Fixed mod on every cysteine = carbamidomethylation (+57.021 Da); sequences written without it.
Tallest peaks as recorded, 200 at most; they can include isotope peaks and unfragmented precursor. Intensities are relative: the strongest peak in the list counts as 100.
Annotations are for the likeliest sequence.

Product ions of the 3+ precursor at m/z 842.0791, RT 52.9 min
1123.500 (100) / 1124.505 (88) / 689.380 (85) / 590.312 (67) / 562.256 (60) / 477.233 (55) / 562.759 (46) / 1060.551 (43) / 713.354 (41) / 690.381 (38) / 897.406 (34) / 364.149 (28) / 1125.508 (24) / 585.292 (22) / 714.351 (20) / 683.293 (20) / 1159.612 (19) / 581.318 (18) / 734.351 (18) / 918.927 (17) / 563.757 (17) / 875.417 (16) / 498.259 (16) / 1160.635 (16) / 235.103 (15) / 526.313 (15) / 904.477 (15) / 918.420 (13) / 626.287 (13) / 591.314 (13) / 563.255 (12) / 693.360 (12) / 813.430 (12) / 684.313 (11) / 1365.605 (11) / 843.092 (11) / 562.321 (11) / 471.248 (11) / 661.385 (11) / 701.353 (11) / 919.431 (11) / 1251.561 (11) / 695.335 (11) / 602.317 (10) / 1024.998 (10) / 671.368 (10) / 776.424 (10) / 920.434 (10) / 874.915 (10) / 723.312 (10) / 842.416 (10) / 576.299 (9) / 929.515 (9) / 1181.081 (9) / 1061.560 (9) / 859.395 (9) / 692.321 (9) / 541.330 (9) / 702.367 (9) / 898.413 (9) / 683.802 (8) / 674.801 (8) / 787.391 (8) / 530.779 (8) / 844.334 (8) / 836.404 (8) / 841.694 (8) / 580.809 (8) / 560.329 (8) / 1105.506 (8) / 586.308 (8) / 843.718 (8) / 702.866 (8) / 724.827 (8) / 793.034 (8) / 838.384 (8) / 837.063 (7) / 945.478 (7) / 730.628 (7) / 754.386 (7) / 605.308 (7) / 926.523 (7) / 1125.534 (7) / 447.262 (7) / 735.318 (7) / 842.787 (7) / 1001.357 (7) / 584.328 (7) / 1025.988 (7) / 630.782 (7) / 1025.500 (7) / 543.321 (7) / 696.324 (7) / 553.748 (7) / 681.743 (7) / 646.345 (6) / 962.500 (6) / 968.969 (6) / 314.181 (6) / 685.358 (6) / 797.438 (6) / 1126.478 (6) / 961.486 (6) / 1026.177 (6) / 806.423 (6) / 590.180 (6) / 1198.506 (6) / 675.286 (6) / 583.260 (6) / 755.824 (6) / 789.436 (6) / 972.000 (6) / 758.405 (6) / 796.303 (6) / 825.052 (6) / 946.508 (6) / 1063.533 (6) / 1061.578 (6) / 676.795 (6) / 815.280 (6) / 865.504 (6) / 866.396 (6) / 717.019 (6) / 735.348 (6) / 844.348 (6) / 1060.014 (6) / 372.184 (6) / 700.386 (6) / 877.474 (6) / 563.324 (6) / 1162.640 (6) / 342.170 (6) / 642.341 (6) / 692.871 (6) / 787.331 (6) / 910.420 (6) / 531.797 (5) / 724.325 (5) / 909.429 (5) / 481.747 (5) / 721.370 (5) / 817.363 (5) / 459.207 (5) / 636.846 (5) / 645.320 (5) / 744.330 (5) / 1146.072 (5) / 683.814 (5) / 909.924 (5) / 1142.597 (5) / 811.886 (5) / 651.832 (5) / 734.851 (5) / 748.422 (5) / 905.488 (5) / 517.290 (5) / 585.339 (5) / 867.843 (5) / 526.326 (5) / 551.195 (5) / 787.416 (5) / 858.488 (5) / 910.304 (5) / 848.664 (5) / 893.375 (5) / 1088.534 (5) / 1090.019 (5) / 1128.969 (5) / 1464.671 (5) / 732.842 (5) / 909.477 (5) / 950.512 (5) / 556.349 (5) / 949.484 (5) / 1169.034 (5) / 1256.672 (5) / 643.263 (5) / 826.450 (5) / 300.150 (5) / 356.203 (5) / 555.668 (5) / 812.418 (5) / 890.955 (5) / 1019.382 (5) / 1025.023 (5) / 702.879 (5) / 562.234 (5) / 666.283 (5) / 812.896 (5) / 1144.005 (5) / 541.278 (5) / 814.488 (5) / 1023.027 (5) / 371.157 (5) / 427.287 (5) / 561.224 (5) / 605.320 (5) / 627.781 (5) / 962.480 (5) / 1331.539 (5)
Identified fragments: 605.308 is y5; 734.351 is y6 +E; 897.406 is y7 +Y; 1123.500 is y9 +PE; 562.256 is y9²⁺; 1251.561 is y10 +Q; 626.287 is y10²⁺; 1365.605 is y11 +N; 683.293 is y11²⁺; 1464.671 is y12 +V; 732.842 is y12²⁺; 874.915 is y15²⁺ +QGV; 918.420 is y16²⁺ +S; 1181.081 is y21²⁺; 235.103 is b2 +YA; 364.149 is b3 +E; 477.233 is b4 +L; 590.312 is b5 +L; 689.380 is b6 +V; 776.424 is b7 +S; 904.477 is b8 +Q; 961.486 is b9 +G; 1060.551 is b10 +V; 1159.612 is b11 +V; 1105.506 is y9-H2O; 553.748 is y9-NH3²⁺; 674.801 is y11-NH3²⁺; 724.325 is y12-NH3²⁺; 866.396 is y15-NH3²⁺; 909.429 is y16-H2O²⁺; 671.368 is b6-H2O; 758.405 is b7-H2O; 1142.597 is b11-NH3; 562.321 is a5; 661.385 is a6; 836.404 is parent-NH3³⁺; 372.184 is int(VSQG); 459.207 is int(EEIS); 551.195 is int(EYEE); 562.759 is y9²⁺+i; 563.255 is y9²⁺+2i; 563.324 is a5+i; 563.757 is y9²⁺+3i; 591.314 is b5+i; 690.381 is b6+i; 724.827 is y12-NH3²⁺+i; 735.348 is y6+i; 875.417 is y15²⁺+i; 898.413 is y7+i; 905.488 is b8+i; 909.924 is y16-H2O²⁺+i; 910.420 is y16-H2O²⁺+2i; 918.927 is y16²⁺+i; 919.431 is y16²⁺+2i; 1061.560 is b10+i; 1124.505 is y9+i; 1125.508 is y9+2i
Shortlist:
- YAELLVSQGVVNQPEYEEEISK 0.99
Mods: none; Molecular formula: C112H174N26O40; Error: -8.9 ppm; Share of listed intensity explained: 52%; Bonds covered: 16 of 21; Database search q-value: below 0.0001; Observed mass: 2523.215 Da; Stretches of unproven order: P14-E15, E18-K22

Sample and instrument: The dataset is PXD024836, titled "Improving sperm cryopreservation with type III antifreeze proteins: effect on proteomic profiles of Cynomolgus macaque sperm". Sample conditions: organism: Macaca fascicularis; material: sperm. Digestion of the proteins employed trypsin. Instrument of acquisition: timsTOF Pro.